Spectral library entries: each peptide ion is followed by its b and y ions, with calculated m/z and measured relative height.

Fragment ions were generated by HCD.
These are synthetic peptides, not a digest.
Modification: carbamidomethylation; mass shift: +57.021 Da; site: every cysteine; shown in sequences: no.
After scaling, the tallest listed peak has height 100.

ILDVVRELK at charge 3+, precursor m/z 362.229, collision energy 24
BEGIN PEAKS
147.1128   5 <y1+>
227.1754   4 <b2+>
260.1969   9 <y2+>
322.7081   1 <y5++>
342.2024   1 <b3+>
372.2423   11 <y6++>
389.2395   1 <y3+>
413.2451   1 <b7++>
429.7558   62 <y7++>
486.2979   100 <y8++>
545.3406   2 <y4+>
644.4090   7 <y5+>
743.4774   4 <y6+>
825.4828   4 <b7+>
858.5043   4 <y7+>
END PEAKS

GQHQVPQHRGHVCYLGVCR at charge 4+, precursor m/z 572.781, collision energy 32
BEGIN PEAKS
175.1190   13 <y1+>
186.0873   8 <b2+>
323.1462   6 <b3+>
335.1496   9 <y2+>
421.5465   9 <b11+++>
434.2180   6 <y3+>
451.2048   8 <b4+>
491.2395   100 <y4+>
507.9129   24 <b13+++>
550.2732   17 <b5+>
562.2673   10 <b14+++>
580.2841   21 <y14+++>
604.3235   45 <y5+>
613.3069   6 <y15+++>
631.8161   34 <b11++>
681.3503   11 <b12++>
701.6794   16 <y17+++>
744.3655   6 <y18+++>
757.3668   10 <y12++>
761.3657   9 <b13++>
767.3868   36 <y6+>
842.8973   6 <b14++>
869.9225   37 <y14++>
919.4567   13 <y15++>
927.4175   17 <y7+>
983.4860   7 <y16++>
END PEAKS

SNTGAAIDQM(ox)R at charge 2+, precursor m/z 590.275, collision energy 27
BEGIN PEAKS
175.1190   5 <y1+>
202.0822   55 <b2+>
303.1299   28 <b3+>
322.1544   6 <y2+>
339.6656   1 <y5++>
360.1514   7 <b4+>
375.1842   2 <y6++>
410.7027   4 <y7++>
431.1885   17 <b5+>
439.2134   3 <y8++>
450.2129   21 <y3+>
489.7373   37 <y9++>
502.2256   14 <b6+>
546.7587   2 <y10++>
565.2399   88 <y4+>
615.3097   8 <b7+>
678.3239   76 <y5+>
730.3366   2 <b8+>
749.3610   100 <y6+>
820.3982   33 <y7+>
858.3952   1 <b9+>
877.4196   76 <y8+>
978.4673   36 <y9+>
1005.4306   1 <b10+>
END PEAKS

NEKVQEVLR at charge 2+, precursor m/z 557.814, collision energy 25
BEGIN PEAKS
175.1190   14 <y1+>
244.0928   27 <b2+>
288.2030   8 <y2+>
372.1878   14 <b3+>
387.2714   11 <y3+>
436.2716   93 <y7++>
471.2562   34 <b4+>
500.7929   25 <y8++>
516.3140   15 <y4+>
599.3148   7 <b5+>
644.3726   75 <y5+>
728.3574   5 <b6+>
743.4410   100 <y6+>
827.4258   4 <b7+>
871.5359   39 <y7+>
940.5098   5 <b8+>
1000.5786   1 <y8+>
END PEAKS

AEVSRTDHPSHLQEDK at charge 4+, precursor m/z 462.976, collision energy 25
BEGIN PEAKS
147.1128   4 <y1+>
201.0870   19 <b2+>
262.1397   6 <y2+>
300.1554   1 <b3+>
316.6661   2 <y5++>
318.4944   1 <y8+++>
364.1807   2 <y9+++>
385.1956   1 <y6++>
391.1823   2 <y3+>
406.5268   1 <b11+++>
448.7147   5 <b8++>
477.2380   22 <y8++>
486.9077   1 <b13+++>
517.2500   19 <y13+++>
519.2409   3 <y4+>
529.9219   4 <b14+++>
545.7675   7 <y9++>
550.2728   100 <y14+++>
568.2642   7 <b15+++>
593.2870   35 <y15+++>
609.2865   5 <b11++>
632.3250   3 <y5+>
759.3632   4 <b7+>
769.3839   1 <y6+>
896.4221   1 <b8+>
953.4687   1 <y8+>
END PEAKS

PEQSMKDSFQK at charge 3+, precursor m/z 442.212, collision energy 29
BEGIN PEAKS
147.1128   93 <y1+>
227.1026   48 <b2+>
275.1714   13 <y2+>
355.1612   45 <b3+>
376.7005   14 <y6++>
408.6815   27 <b7++>
422.2398   16 <y3+>
452.1975   32 <b8++>
485.7368   34 <y8++>
509.2718   43 <y4+>
525.7317   15 <b9++>
549.7661   45 <y9++>
573.2337   33 <b5+>
589.7610   14 <b10++>
614.2874   100 <y10++>
624.2988   89 <y5+>
752.3937   27 <y6+>
END PEAKS

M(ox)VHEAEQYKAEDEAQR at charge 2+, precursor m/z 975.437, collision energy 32
BEGIN PEAKS
175.1190   17 <y1+>
374.2146   12 <y3+>
384.1700   29 <b3+>
503.2572   46 <y4+>
513.2126   21 <b4+>
584.2497   16 <b5+>
618.2842   13 <y5+>
713.2923   15 <b6+>
818.3639   29 <y7+>
852.3846   100 <y14++>
946.4589   41 <y8+>
1109.5222   27 <y9+>
1237.5808   16 <y10+>
1437.6605   45 <y12+>
1566.7030   31 <y13+>
END PEAKS